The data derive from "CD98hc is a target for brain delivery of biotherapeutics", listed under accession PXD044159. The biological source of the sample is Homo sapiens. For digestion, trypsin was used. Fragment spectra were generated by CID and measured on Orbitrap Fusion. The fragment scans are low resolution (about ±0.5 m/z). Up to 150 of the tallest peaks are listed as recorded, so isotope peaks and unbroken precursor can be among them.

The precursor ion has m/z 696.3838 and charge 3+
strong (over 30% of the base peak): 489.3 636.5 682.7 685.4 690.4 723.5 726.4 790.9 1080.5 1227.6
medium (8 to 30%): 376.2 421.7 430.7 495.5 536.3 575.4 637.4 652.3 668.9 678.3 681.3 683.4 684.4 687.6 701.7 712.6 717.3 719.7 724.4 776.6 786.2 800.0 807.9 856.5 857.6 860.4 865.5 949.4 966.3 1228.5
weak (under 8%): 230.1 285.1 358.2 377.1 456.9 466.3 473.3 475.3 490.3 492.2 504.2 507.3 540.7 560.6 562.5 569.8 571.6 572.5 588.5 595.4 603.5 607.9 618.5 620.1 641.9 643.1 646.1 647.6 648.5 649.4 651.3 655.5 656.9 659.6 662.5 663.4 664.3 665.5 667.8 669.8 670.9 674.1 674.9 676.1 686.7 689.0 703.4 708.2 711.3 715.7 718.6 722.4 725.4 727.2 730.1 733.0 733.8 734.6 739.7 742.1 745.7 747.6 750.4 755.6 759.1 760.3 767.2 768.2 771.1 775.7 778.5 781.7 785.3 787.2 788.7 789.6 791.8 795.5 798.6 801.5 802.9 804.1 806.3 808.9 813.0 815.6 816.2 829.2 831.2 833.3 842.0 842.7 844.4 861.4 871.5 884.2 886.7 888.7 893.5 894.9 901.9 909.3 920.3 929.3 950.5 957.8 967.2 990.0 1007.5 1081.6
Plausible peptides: {"[+229.1629]-QVLDTYMFHSFLK[+229.1629]": "99%"}
Mods: a TMT 6/10/11-plex tag on the N-terminus and a TMT 6/10/11-plex tag on K13
Elemental formula: C93[13C]8H153N19[15N]2O24S
Calculated monoisotopic mass: 2086.1327 Da
Error: -1.5 ppm
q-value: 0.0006
Species: Homo sapiens
Peak assignments: 376.2 y1; 489.3 y2; 636.5 y3; 723.5 y4; 860.4 y5; 430.7 y5 2+; 1007.5 y6; 701.7 y9 2+; 865.5 y12 2+; 685.4 b4; 949.4 b6; 1080.5 b7; 1227.6 b8; 682.7 b9 2+; 726.4 b10 2+; 800.0 b11 2+; 495.5 y6-H2O 2+; 717.3 b10-H2O 2+; 790.9 b11-H2O 2+; 856.5 b12 2+ or y12-H2O 2+; 690.4 parent-H2O 3+; 377.1 y1 isotope; 490.3 y2 isotope; 637.4 y3 isotope; 724.4 y4 isotope; 861.4 y5 isotope; 950.5 b6 isotope; 1081.6 b7 isotope; 1228.5 b8 isotope